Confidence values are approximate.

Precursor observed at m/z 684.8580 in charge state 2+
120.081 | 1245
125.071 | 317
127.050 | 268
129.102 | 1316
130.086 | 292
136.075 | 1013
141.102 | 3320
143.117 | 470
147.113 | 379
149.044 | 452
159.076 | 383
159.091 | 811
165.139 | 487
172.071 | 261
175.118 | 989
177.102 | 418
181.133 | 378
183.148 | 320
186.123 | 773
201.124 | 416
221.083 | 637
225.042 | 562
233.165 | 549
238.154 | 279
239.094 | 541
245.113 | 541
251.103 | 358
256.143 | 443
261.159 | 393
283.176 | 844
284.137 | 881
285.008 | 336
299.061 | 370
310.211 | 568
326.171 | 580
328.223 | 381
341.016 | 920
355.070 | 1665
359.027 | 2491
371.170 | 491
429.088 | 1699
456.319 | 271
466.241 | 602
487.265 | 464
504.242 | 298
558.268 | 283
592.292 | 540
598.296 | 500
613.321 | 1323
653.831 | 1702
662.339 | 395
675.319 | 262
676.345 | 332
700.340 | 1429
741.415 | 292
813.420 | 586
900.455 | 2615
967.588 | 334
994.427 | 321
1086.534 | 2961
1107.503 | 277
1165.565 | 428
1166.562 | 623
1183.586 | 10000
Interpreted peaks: y1 at 175.118 | y4 at 466.241 | y6 at 700.340 | y7 at 813.420 | y8 at 900.455 | y9 at 1086.534 | y10 at 1183.586 | y10++ at 592.292 | b1 at 186.123 | b2 at 283.176 | y10-NH3 at 1166.562 | prec-NH3++ at 676.345 | int SL at 201.124 | int PW-CO at 256.143 | int PW at 284.137 | int PWS at 371.170 | immonium F at 120.081 | immonium W at 159.091
Sequence: (cam)-KPWSLSFSFGR [fair, 80%]; or K(cam)PWSLSFSFGR [speculative, 10%]
The site of the modification is ambiguous.
Observed mass: 1367.701 Da

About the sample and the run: The sample was prepared from Arabidopsis thaliana. Sample details: material: anthers; time: flower stage 12-15; extract: immunoprecipitate. The peptides result from digestion with trypsin. Acquired on LTQ with HCD.